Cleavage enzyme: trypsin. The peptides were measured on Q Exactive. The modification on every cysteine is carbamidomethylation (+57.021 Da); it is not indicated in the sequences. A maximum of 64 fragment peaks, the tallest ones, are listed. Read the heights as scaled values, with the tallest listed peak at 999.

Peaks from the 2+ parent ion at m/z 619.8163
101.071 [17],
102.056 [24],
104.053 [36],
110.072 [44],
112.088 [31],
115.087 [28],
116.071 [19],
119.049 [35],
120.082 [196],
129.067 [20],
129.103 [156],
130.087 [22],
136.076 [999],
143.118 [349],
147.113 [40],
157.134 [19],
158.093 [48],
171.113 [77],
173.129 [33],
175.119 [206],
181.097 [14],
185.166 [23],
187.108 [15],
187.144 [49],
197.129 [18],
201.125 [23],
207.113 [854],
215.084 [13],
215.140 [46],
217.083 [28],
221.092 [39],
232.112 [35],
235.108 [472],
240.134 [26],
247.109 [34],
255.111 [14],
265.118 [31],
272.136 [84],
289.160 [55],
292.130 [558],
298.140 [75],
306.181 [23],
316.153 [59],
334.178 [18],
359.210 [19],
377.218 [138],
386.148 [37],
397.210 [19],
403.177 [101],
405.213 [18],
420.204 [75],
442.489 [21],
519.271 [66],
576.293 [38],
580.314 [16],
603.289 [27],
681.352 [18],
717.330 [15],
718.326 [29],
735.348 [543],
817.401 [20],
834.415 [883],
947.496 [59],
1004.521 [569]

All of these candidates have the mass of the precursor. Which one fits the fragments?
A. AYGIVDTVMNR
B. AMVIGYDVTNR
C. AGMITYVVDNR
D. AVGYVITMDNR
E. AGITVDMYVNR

(A)

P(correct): 99%
Marked peaks: {"imm Y": 136.076, "y7+": 834.415, "a2+": 207.113, "y9+": 1004.521, "b3+": 292.130, "y6+": 735.348, "b2+": 235.108, "internal GI-CO": 143.118, "y1+": 175.119, "a4+": 377.218, "y3-NH3+": 403.177, "y2-NH3+": 272.136, "internal GI": 171.113, "y3+": 420.204, "internal VDT-H2O": 298.140, "y4+": 519.271, "y8+": 947.496, "internal VDT": 316.153, "y2+": 289.160, "y1-NH3+": 158.093, "internal YG": 221.092, "imm M": 104.053, "internal TV-CO": 173.129, "imm R-NH3": 112.088, "y6-NH3+": 718.326, "internal DT": 217.083, "y5-NH3+": 603.289, "internal TV": 201.125, "internal YGI": 334.178, "b4+": 405.213, "y6-H2O+": 717.330}